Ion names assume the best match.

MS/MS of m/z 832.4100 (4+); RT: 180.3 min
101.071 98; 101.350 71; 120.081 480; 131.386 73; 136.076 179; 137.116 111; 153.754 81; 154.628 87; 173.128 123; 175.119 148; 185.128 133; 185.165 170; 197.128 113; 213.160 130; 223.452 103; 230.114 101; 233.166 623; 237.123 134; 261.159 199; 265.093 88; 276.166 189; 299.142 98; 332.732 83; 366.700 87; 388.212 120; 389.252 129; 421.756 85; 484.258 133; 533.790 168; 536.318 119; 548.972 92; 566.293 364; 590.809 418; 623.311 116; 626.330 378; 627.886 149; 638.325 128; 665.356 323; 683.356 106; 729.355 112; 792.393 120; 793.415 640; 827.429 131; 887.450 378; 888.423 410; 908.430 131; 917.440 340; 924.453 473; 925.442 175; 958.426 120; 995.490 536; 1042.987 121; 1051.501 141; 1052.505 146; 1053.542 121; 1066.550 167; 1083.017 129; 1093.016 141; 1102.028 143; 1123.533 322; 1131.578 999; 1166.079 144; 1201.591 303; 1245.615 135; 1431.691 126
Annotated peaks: 175.119: y(1) | 276.166: y(2) | 389.252: y(3) | 536.318: y(4) | 665.356: y(5) | 793.415: y(6) | 924.453: y(7) | 995.490: y(8) | 261.159: b(2) | 888.423: b(17)(2+) | 1051.501: b(21)(2+) | 1102.028: b(22)(2+) | 1166.079: b(23)(2+) | 1201.591: b(24)(2+) | 388.212: y(6)-H2O(2+) | 908.430: b(18)-NH3(2+) | 1042.987: b(21)-NH3(2+) | 1093.016: b(22)-H2O(2+) | 233.166: a(2) | 230.114: int. TQ | 101.071: immonium Q | 120.081: immonium F
First choice: FLSGTSPHGTNQHSPQVGPTATQAMQEFLTR picked at isotope +1 (confidence 90%)
Elemental formula: C143H221N43O47S | Calculated mass: 3324.5946 Da | Matched intensity: 43% | Bond coverage: 12 of 30 | From protein: Dual E2 ubiquitin-conjugating enzyme/E3 ubiquitin-protein ligase BIRC6 (BIRC6, Q9NR09) | Position in protein: 2765-2795 | Taxon: Homo sapiens | Residues whose order the peaks leave open: F1-L2, S3-V17, G18-A21

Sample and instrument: Sample from Homo sapiens. Recorded for this sample: material: formalin-fixed paraffin-embedded tumor tissue; clinical group: diffuse large B-cell lymphoma; mixed: patient tumor and super-SILAC cell line standard; extract: tryptic peptides, strong anion exchange fractionation. The peptides result from digestion with trypsin. Fragmentation type: HCD.